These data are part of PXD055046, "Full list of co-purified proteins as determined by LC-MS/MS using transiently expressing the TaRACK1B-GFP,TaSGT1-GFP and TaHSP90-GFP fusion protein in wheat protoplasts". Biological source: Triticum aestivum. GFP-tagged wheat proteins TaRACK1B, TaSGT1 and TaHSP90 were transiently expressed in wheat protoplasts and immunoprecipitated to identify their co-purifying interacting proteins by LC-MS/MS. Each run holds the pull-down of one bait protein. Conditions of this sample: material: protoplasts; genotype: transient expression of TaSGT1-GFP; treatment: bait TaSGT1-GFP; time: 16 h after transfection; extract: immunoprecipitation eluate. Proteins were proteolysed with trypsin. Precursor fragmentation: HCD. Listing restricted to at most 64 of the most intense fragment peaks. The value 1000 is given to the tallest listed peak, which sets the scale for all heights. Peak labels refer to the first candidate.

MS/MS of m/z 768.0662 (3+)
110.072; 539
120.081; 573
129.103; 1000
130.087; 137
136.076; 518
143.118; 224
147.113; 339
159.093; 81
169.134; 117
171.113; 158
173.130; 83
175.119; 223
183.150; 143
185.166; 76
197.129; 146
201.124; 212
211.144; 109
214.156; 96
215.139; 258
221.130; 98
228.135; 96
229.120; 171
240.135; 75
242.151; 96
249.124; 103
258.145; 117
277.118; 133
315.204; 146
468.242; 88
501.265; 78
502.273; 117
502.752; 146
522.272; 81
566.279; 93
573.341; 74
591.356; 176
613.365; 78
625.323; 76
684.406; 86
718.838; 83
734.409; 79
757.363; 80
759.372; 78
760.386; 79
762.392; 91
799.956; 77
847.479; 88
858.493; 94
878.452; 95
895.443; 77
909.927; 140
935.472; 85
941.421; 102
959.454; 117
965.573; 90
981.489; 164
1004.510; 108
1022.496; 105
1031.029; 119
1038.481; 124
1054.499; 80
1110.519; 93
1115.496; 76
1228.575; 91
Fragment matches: 175.119 y1 +R | 522.272 y4 +PSY | 734.409 y6 +LV | 895.443 y16++ | 981.489 y18++ +AT | 1031.029 y19++ +V | 242.151 b2 +QL | 1022.496 y19-NH3++ | 625.323 b12-H2O++ | 214.156 a2 | 762.392 precursor-NH3+++ | 120.081 immonium F | 136.076 immonium Y
First choice: QLVATGKPESFSGPFLVPSYR, carrying a sodium ion in place of a proton (+21.982 Da) at an undetermined site
Posterior probability: 35%
Measured neutral mass: 2301.177 Da